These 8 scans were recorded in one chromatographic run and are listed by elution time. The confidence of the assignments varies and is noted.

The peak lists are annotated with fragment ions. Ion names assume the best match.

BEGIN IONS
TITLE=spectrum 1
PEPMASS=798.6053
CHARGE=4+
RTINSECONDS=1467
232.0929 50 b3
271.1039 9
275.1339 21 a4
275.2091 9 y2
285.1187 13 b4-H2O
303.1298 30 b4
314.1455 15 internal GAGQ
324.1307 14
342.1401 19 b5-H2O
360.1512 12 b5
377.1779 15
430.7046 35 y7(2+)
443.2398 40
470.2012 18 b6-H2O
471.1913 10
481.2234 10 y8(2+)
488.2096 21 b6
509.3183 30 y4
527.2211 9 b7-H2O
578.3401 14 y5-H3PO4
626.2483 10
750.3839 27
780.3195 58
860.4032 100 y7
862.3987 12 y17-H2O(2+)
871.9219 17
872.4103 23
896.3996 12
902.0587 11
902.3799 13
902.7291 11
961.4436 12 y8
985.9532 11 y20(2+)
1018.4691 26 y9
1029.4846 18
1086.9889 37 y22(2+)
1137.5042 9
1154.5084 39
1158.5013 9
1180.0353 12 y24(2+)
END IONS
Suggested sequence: SSGAGQGSSNSVSDTGAHGVQGSSAGTPSS(ph)PHKK (85%) or other (15%)
Modified residues: phosphorylation on S30 | Matched intensity: 60% | Source protein: Histone-lysine N-methyltransferase SETD5 (Setd5, Q5XJV7) | Species: Mus musculus

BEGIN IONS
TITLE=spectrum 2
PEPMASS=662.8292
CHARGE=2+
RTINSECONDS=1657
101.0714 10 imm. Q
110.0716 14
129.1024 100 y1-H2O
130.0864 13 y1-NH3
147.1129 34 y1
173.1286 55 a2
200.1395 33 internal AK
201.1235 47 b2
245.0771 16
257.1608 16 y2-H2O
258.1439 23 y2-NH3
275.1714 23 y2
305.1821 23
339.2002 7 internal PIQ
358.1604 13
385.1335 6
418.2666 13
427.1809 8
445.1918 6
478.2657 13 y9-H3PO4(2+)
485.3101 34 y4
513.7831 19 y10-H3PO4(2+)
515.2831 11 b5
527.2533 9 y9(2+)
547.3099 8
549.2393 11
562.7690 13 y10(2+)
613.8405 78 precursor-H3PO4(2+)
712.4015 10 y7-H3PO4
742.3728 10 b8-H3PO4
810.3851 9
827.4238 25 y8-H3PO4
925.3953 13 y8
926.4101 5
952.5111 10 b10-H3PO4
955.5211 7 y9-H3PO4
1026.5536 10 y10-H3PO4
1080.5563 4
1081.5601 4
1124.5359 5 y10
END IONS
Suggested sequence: SLAKDSAS(ph)PIQK (85%) or SLAKDS(ph)ASPIQK (10%)
Localization is not certain.
Modified residues: phosphorylation on S8 | Matched intensity: 82% | Source protein: Treacle protein (Tcof1, O08784) | Species: Mus musculus

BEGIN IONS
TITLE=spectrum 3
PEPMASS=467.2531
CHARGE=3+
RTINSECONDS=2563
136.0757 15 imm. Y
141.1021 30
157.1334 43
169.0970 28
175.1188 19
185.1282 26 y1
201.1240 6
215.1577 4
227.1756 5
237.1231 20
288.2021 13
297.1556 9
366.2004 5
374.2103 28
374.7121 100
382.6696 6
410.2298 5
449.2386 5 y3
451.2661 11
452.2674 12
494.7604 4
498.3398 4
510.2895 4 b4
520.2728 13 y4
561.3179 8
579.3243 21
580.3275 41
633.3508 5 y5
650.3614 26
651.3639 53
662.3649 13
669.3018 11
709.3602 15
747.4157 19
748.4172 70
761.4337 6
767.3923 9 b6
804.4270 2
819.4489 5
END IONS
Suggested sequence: TR(+10)LEQEIATYR(+10) (75%) or other (25%)

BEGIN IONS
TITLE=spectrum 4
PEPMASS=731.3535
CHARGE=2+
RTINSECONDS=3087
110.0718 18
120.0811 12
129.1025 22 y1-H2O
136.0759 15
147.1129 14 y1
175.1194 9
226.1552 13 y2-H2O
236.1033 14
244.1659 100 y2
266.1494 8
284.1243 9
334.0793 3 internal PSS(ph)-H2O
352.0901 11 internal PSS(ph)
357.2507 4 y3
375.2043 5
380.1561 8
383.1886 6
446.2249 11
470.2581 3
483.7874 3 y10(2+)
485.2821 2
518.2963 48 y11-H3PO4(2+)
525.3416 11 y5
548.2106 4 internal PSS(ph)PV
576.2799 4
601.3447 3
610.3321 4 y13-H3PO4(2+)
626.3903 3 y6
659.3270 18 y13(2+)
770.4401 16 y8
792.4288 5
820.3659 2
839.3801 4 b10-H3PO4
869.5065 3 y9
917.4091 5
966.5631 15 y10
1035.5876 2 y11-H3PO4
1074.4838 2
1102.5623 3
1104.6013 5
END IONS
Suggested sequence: GSPSS(ph)PVGSTPAIPK (95%) or GSPS(ph)SPVGSTPAIPK (5%)
Localization is not certain.
Modified residues: phosphorylation on S5 | Matched intensity: 67%

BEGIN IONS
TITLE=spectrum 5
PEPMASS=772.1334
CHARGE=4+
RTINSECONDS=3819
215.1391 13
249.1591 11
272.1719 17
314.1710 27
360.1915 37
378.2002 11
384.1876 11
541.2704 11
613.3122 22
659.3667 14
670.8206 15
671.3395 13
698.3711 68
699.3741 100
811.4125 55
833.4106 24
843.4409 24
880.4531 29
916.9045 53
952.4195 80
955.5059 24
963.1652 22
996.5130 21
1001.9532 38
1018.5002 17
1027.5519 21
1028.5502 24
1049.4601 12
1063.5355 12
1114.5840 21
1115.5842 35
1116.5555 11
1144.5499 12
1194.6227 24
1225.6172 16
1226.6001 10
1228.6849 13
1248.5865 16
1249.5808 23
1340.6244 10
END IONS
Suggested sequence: no reliable match

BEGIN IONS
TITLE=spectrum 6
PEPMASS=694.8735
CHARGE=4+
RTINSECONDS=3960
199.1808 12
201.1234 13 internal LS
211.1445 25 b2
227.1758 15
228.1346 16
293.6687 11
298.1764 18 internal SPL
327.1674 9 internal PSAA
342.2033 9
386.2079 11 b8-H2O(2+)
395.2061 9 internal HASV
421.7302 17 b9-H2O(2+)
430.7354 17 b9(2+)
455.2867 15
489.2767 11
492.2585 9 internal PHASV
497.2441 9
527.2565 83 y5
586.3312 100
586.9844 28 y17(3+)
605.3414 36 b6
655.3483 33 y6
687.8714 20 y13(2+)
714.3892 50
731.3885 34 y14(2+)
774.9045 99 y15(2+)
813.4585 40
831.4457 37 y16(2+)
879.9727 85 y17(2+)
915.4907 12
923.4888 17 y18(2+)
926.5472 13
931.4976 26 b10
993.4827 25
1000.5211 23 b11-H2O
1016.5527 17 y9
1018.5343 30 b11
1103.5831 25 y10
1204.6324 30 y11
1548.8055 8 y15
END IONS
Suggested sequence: LPHASVPSAASPLSSGLTSFTLKPD(-h2o)GTR (45%) or LPHASVPSAASPLSSGLTSFTLKPDGT(-h2o)R (40%) or other (15%)
Localization is not certain.
Source protein: Sal-like protein 4 (Sall4, Q8BX22) | Species: Mus musculus

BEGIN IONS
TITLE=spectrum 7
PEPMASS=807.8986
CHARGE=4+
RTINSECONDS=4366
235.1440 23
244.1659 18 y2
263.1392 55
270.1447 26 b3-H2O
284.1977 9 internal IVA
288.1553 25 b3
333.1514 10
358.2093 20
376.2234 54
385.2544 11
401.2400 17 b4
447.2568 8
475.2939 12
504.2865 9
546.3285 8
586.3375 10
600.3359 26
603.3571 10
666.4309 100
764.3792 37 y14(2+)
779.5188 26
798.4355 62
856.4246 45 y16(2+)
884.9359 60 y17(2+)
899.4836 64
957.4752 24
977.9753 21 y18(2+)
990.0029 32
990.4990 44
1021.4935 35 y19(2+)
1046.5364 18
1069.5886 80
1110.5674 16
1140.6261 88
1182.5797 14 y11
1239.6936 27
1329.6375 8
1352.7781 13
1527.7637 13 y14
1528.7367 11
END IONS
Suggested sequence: SSIIVAADESTISWGPSPTFGELGYGD(-h2o)HKPK (20%) or SSIIVAADESTISWGPSPTFGE(-h2o)LGYGDHKPK (15%) or other (65%)
Localization is not certain.

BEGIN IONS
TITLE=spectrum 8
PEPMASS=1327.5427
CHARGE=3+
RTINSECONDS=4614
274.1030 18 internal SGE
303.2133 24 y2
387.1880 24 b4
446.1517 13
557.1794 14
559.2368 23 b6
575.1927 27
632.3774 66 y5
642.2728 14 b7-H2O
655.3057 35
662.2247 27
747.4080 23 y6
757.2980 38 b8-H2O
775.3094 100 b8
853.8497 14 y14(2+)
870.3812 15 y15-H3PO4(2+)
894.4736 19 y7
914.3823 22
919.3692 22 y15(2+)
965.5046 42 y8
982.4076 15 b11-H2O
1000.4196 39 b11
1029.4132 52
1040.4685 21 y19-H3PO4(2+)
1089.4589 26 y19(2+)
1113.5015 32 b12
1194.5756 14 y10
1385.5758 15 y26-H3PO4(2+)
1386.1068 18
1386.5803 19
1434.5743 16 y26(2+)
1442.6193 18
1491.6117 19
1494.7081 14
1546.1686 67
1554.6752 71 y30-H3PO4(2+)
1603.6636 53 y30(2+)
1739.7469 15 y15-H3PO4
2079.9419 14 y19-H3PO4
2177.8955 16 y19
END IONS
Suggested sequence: LSGEGDTDPGALSNDGSDDGPSVMDETS(ph)NDAFDSLERK (70%) or LSGEGDTDPGALSNDGSDDGPSVMDET(ph)SNDAFDSLERK (20%) or other (10%)
Localization is not certain.

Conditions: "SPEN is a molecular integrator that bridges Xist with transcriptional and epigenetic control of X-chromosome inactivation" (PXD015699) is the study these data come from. Sample species: Mus musculus. Experimental condition: material: nuclear extract; extract: GFP-trap immunoprecipitate. The protease here was trypsin. For these measurements the instrument was Q Exactive HF-X and fragmentation was done by HCD.